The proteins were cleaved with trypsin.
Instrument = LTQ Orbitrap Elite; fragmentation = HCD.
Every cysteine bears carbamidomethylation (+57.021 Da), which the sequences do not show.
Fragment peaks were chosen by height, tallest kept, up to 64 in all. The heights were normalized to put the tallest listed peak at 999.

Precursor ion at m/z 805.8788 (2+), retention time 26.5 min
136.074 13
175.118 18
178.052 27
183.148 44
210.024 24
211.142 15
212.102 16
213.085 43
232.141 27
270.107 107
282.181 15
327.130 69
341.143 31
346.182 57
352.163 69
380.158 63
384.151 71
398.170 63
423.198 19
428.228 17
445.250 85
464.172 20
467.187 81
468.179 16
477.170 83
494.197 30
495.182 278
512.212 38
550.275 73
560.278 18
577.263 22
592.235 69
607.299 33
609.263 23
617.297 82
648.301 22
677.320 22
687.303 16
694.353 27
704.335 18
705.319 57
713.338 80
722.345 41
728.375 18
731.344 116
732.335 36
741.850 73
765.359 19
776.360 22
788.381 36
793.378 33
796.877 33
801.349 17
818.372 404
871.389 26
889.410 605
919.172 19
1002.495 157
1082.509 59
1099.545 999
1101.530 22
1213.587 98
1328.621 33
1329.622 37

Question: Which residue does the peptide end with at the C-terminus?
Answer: Arginine, R.

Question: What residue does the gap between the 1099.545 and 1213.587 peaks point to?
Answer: For a gap of 114.042, the match is asparagine (N), with residue mass 114.043.

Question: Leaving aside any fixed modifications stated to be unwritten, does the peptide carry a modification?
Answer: No reportable modification.

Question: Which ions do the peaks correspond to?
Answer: y1 at 175.118, int. PI-CO at 183.148, int. PI at 211.142, int. NP at 212.102, int. PD at 213.085, y2 at 232.141, int. GPD at 270.107, int. PIA at 282.181, int. PDN at 327.130, int. AGPD at 341.143, y3 at 346.182, b5-H2O at 380.158, int. GPDN at 384.151, b5 at 398.170, y4-NH3 at 428.228, y4 at 445.250, b6-H2O at 494.197, b6-NH3 at 495.182, b6 at 512.212, y11 2+ at 550.275, y5 at 560.278, b7-NH3 at 592.235, y12 2+ at 607.299, b7 at 609.263, y6 at 617.297, a8 at 694.353, b8-H2O at 704.335, b8-NH3 at 705.319, y14 2+ at 713.338, b8 at 722.345, y7 at 731.344, y15 2+ at 741.850, b9-NH3 at 776.360, b9 at 793.378, precursor-H2O 2+ at 796.877, y8-NH3 at 801.349, y8 at 818.372, y9-H2O at 871.389, y9 at 889.410, y10 at 1002.495, y11-NH3 at 1082.509, y11 at 1099.545, y12 at 1213.587, y13 at 1328.621, y13 isotope at 1329.622

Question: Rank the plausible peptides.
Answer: GAGPDNPIASNGDVNGR
Confidence: 99%

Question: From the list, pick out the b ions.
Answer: b5, b6, b7, b8 and b9.

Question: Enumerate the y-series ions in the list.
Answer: y1, y2, y3, y4, y5, y6, y7, y8, y9, y10, y11, y12, y13, y14 and y15.

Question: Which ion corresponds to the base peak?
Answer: It is y11 at m/z 1099.545: the last 11 residues (PIASNGDVNGR), charge 1+.

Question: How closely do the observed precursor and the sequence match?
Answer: The m/z calculates to 805.8795, so the error is -0.9 ppm.